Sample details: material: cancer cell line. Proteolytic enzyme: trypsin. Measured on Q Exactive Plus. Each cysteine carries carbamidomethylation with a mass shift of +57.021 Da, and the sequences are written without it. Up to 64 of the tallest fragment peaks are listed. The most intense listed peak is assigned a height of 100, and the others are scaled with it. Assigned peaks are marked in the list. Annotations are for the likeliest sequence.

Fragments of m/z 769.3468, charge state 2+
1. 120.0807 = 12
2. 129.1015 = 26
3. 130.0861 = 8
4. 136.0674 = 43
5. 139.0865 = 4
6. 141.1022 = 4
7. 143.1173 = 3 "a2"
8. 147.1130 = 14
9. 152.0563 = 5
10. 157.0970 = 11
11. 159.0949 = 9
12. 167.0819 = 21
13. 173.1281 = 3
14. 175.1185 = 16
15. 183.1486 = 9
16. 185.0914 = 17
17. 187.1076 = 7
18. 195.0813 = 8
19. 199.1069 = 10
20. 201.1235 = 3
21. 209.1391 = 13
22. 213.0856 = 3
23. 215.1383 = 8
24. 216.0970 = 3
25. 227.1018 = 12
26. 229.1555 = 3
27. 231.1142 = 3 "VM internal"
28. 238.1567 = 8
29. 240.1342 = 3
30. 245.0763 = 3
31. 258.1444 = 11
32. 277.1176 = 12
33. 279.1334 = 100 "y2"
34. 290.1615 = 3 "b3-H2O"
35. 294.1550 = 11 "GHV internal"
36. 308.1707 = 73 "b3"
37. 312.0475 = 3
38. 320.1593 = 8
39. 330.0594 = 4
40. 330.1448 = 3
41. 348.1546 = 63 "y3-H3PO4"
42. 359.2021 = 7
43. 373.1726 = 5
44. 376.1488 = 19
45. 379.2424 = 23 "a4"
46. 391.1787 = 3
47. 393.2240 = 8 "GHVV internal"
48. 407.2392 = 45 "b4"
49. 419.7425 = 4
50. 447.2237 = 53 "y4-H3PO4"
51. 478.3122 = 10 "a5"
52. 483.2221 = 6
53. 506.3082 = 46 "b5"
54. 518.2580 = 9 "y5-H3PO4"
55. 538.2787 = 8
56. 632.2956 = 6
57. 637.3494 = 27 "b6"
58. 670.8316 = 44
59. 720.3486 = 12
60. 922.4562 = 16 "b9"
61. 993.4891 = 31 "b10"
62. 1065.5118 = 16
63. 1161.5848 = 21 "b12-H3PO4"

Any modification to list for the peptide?
Yes - phosphorylation on S12.

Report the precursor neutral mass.
1536.679 Da. Working: subtract the proton mass 1.00728 from the m/z, then multiply by 2.

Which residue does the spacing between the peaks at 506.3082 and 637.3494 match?
Spacing 131.0412 -> methionine (M), residue mass 131.0405.

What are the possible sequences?
- LGHVVMGNNAVS(+79.97)PY (high)

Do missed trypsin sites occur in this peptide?
Zero.

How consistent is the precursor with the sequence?
The calculated m/z comes out at 769.3471, for an error of -0.4 ppm.

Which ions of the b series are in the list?
b3, b4, b5, b6, b9 and b10.

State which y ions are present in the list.
y2.